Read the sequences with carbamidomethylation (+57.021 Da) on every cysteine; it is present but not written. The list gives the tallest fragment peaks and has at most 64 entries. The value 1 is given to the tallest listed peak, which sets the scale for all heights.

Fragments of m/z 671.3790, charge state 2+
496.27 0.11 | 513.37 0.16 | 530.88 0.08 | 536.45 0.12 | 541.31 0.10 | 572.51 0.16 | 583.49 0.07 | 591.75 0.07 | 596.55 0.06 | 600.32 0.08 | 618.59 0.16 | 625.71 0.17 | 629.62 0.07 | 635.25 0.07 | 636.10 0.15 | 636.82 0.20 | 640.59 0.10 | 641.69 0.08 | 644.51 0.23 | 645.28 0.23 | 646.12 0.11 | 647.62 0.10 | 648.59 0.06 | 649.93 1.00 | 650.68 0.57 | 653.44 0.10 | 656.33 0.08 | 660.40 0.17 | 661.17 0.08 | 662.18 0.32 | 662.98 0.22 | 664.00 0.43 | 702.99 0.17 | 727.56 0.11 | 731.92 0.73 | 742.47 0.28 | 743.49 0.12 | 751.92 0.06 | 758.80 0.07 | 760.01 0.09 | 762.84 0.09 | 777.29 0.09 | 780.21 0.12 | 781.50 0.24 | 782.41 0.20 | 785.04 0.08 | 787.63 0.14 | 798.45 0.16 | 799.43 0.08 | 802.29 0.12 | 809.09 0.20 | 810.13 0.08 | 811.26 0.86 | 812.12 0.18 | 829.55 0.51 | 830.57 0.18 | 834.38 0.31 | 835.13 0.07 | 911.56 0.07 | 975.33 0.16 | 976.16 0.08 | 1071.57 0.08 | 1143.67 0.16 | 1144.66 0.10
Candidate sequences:
  VVSNLSPWLAGAK 0.90
Chemical formula: C62H100N16O17
Calculated mass: 1340.7452 Da
Cleavages seen: 4 of 12
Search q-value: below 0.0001
Precursor neutral mass: 1340.743 Da
Annotated peaks: 496.27 [b5-NH3], 513.37 [b5], 583.49 [b6-NH3], 600.32 [b6], 645.28 [y6], 646.12 [y6 iso1], 662.18 [prec-H2O++], 742.47 [y7], 743.49 [y7 iso1], 829.55 [y8], 830.57 [y8 iso1], 1143.67 [y11], 1144.66 [y11 iso1]

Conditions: Organism of origin: Eubacterium limosum. The sample: strain: ATCC 8486; material: cells; medium: defined medium with 50 mM proline betaine; treatment: growth substrate proline betaine. Digestion was done with trypsin. Recorded on Orbitrap Fusion. Fragment tolerance: 0.5 m/z.